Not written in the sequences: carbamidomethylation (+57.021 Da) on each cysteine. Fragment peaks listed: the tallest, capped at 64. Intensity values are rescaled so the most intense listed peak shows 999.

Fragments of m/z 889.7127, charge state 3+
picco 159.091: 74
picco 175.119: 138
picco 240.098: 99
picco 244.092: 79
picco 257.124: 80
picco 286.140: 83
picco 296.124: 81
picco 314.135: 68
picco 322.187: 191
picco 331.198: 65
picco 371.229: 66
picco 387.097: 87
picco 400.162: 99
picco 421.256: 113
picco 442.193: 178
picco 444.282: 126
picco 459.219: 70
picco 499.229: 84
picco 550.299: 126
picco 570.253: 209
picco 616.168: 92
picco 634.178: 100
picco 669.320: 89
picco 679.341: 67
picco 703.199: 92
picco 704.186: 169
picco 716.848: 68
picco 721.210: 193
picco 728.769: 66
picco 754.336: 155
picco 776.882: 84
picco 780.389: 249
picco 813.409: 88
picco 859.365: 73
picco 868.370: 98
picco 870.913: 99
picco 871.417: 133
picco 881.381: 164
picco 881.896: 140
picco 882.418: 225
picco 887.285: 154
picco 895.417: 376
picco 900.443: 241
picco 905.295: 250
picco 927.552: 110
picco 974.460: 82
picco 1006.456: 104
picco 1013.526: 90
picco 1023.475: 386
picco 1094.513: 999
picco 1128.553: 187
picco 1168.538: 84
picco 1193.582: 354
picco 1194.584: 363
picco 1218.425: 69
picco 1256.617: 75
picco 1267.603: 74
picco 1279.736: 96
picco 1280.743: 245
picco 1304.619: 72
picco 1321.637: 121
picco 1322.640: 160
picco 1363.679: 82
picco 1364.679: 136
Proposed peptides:
#1 QDCDDSPSPSEQQVAQDTEEVFR 0.99
Modified residues: only the fixed ones
Chemical formula: C107H163N31O47S
Mass error: +4.7 ppm
Explained intensity: 61%
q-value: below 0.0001
From protein: Bcl-2 homologous antagonist/killer (Bak1, A1E3K4)
Organism: Cricetulus griseus
Neutral mass: 2666.116 Da
Fragment ions: 1094.513 y9, 1023.475 y8, 895.417 y7, 1194.584 y10 M+1, 1193.582 y10, 905.295 b8, 780.389 y6, 570.253 internal PSEQQ, 721.210 b6, 322.187 y2, 442.193 internal PSEQ, 704.186 b6-NH3, 1322.640 y11 M+1, 887.285 b8-H2O, 175.119 y1, 550.299 y4, 1321.637 y11, 421.256 y3, 1006.456 y8-NH3, 634.178 b5, 703.199 b6-H2O, 616.168 b5-H2O, 669.320 internal PSEQQV, 387.097 b3-NH3, 296.124 internal PSE-H2O, 257.124 internal QQ, 244.092 b2, 1304.619 y11-NH3, 1218.425 b11, 314.135 internal PSE, 679.341 y5
Probable co-eluting peptide: IKEVLGSSLPSNWQDISLDDSHVK/3 at m/z 889.80, with 371.229 b3, 813.409 y7, 900.443 y8, 927.552 b9, 1013.526 y9, 1128.553 y10, 1256.617 y11

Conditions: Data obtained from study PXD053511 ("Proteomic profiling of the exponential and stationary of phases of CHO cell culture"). The sample is from Cricetulus griseus. The sample: strain: CHO-K1GS (non-antibody producing); material: cell pellet; medium: CD FortiCHO with 4 mM L-glutamine; treatment: cycloheximide before harvest; dose: 100 µg/ml for 5 min; time: 96 h (exponential phase). The digest was prepared with trypsin. Fragmentation was carried out by HCD, with Orbitrap Eclipse as the instrument.